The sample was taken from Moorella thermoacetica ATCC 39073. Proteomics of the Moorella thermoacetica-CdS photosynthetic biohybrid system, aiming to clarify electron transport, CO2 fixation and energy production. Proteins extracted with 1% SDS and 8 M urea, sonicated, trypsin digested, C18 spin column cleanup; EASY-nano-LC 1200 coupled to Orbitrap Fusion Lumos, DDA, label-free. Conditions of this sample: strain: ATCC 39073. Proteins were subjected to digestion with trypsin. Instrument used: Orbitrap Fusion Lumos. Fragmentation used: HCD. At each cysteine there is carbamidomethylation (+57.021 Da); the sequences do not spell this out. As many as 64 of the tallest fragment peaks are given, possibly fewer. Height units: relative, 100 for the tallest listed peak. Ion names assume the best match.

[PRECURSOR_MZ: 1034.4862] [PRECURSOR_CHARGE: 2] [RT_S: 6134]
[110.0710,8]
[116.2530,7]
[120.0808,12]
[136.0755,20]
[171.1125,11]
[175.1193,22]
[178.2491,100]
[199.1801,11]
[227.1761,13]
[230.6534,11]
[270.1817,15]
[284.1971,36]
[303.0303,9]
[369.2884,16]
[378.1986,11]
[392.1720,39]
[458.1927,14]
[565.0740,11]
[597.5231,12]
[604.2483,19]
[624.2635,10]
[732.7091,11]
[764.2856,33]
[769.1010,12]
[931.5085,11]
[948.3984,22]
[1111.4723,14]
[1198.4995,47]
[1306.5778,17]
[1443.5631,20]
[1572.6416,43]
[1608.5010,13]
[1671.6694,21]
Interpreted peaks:
  175.12 y1 +R
  392.17 y3 +CG
  604.25 y5 +PD
  764.29 y6 +C
  948.40 y8 +AL
  1111.47 y9 +Y
  1198.50 y10 +S
  1443.56 y12 +NM
  1572.64 y13 +E
  1671.67 y14 +V
  227.18 b2 +IL
  284.20 b3 +G
  199.18 a2
  171.11 internal LG
  270.18 internal GLV
  136.08 Y immonium
Leading candidate: ILGLVENMSYALCPDCGR
Assignment confidence: 99%
Lower-ranked matches: none
Modified residues: only the fixed ones | Chemical formula: C87H142N24O28S3 | Error: -0.4 ppm | Explained intensity: 58% | Bond coverage: 12 of 17 | Neutral mass: 2066.958 Da | Residues the ladder does not order: N7-M8, A11-L12, P14-D15, C16-G17